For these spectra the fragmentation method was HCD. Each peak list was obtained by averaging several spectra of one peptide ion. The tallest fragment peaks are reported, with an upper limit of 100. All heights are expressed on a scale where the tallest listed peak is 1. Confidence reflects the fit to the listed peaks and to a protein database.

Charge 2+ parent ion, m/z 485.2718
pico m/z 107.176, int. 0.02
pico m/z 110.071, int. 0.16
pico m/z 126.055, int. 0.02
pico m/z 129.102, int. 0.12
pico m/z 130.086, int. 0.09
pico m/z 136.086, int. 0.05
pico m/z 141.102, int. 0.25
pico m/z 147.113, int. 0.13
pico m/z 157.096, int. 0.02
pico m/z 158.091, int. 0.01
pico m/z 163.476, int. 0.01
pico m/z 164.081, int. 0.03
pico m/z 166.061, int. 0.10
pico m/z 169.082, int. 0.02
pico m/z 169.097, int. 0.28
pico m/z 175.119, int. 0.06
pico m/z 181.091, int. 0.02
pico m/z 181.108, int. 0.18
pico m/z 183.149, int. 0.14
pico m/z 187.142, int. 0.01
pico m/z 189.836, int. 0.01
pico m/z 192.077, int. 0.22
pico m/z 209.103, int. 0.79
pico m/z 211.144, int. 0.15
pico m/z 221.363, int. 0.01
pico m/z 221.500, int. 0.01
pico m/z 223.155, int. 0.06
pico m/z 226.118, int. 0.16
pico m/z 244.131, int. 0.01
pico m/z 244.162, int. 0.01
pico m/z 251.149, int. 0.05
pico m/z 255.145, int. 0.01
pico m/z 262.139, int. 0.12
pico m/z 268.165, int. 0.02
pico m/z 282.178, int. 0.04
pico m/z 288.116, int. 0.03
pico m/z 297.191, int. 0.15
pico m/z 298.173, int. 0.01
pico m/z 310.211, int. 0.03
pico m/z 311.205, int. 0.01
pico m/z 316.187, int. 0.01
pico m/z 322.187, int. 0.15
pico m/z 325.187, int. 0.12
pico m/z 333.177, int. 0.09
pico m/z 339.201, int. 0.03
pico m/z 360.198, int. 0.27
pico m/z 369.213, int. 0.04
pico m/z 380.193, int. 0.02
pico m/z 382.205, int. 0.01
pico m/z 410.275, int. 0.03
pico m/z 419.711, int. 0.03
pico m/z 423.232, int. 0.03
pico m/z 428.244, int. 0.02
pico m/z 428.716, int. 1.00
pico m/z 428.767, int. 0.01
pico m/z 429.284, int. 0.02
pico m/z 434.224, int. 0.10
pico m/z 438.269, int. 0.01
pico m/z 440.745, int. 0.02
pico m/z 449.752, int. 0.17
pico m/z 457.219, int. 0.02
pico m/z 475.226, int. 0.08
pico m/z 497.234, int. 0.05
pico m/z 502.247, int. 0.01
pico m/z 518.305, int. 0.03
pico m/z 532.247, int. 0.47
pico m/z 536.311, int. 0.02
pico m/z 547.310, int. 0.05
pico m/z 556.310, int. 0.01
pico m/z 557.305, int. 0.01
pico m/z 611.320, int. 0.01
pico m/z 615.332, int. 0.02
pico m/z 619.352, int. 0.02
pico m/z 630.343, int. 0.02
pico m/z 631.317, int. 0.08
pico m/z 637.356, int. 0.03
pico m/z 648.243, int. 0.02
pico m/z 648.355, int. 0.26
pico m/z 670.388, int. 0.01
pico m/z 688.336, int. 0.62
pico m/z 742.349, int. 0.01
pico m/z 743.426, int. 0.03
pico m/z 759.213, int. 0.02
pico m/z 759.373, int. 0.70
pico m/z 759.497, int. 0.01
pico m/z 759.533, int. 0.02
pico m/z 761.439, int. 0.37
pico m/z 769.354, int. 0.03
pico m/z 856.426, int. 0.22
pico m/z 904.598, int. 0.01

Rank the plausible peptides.
#1 AHITLTADK 99%

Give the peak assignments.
{"y1": 147.113, "y2": 262.139, "y3": 333.177, "y4": 434.224, "y5": 547.310, "y6": 648.355, "y7": 761.439, "y8(2+)": 449.752, "b2": 209.103, "b3": 322.187, "b4": 423.232, "y1-H2O": 129.102, "y1-NH3": 130.086, "y2-H2O": 244.131, "y6-H2O": 630.343, "y7-H2O": 743.426, "y8-H2O(2+)": 440.745, "b5-H2O": 518.305, "b6-H2O": 619.352, "a2": 181.108, "int TAD": 288.116, "int TLT-H2O": 298.173, "int TLT": 316.187, "immonium H": 110.071}